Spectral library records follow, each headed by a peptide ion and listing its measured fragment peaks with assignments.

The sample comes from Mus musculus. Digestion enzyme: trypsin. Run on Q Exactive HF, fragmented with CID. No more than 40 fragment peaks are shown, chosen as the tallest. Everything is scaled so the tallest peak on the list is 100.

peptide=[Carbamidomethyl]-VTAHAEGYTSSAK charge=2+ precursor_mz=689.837
300.121;3
322.141;3 "internal GYT"
391.157;3
428.254;2
494.234;3 "b9++"
525.746;6 "y10++"
534.735;3
537.276;4 "b5+"
543.750;2
577.276;3
608.273;3
611.222;3
611.788;7 "y12++"
612.307;3
619.354;3
620.691;2
624.322;4
636.263;3
659.813;2
664.328;3
667.321;3
667.817;3
669.348;4
672.837;4
680.850;4
681.339;4
682.819;2
691.770;3
710.307;3
733.422;2
758.307;2
787.330;3
817.345;3
886.400;5 "b8+"
913.425;7 "y9+"
1047.496;2
1050.479;10 "y10+"
1051.536;3
1222.566;15 "y12+"
1378.663;100 "prec+"
Confidence in the match: 0.85

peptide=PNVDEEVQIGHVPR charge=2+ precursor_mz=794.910
272.174;4 "y2+"
311.170;2 "b3+"
311.179;1
371.241;3 "y3+"
426.199;3 "b4+"
508.300;3 "y4+"
555.242;3 "b5+"
565.320;12 "y5+"
646.317;1
667.266;2 "b6-NH3+"
678.405;6 "y6+"
680.792;8
684.281;4 "b6+"
689.860;2
783.348;2 "b7+"
788.405;1
791.400;1
800.376;2
806.466;8 "y7+"
905.531;8 "y8+"
911.412;2 "b8+"
1024.502;2 "b9+"
1034.575;5 "y9+"
1163.613;1 "y10+"
1219.579;1
1277.629;3
1278.645;8 "y11+"
1317.645;3 "b12+"
1360.576;17
1377.729;3 "y12+"
1473.663;2
1491.757;5 "y13+"
1501.719;4
1545.715;1
1570.782;5
1588.809;100 "prec+"
1590.874;4
Confidence in the match: 0.99

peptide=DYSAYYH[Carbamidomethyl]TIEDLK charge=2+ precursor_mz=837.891
251.100;3 "a2+"
260.194;2 "y2+"
266.146;3
330.145;5
366.129;3 "b3+"
375.222;2 "y3+"
419.155;3 "b4-H2O+"
505.281;3
537.221;2
538.777;2
582.223;6 "b5-H2O+"
591.820;4
600.233;5 "b5+"
608.255;3
617.352;3 "y5+"
653.288;4
668.349;3
698.840;4 "y11++"
700.366;2
718.395;8 "y6+"
726.870;11
730.351;3
780.380;2 "y12++"
783.373;3
798.355;2
829.411;2
839.987;2
847.803;2
912.481;4 "y7+"
957.384;3 "b7+"
1076.557;3
1182.626;9
1183.657;3
1238.606;7 "y9+"
1242.585;2
1415.586;2 "b11+"
1657.761;7
1660.772;3
1672.950;29
1674.769;100 "prec+"
Confidence in the match: 0.90

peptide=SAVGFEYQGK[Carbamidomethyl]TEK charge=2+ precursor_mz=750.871
233.132;5
247.110;5
259.153;5
297.156;4 "b4-H2O+"
377.201;16 "y3+"
379.211;5
415.225;4
427.195;4
434.240;7
474.192;8
520.253;5 "y8++"
562.320;5 "y4+"
570.265;4
585.270;10 "y9-NH3++"
591.280;5 "b6+"
594.290;26
614.778;5
619.341;30 "y5+"
624.310;4
625.262;4
629.277;4
666.341;4
667.309;4
709.359;5
729.380;7 "y6-H2O+"
731.386;7
747.399;18 "y6+"
859.362;4
865.435;4
910.468;54 "y7+"
1039.503;9 "y8+"
1040.508;14
1225.601;6 "b11+"
1227.600;4
1243.590;46 "y10+"
1243.630;18
1342.669;17 "y11+"
1456.725;12
1499.810;42
1500.734;100 "prec+"
Confidence in the match: 0.85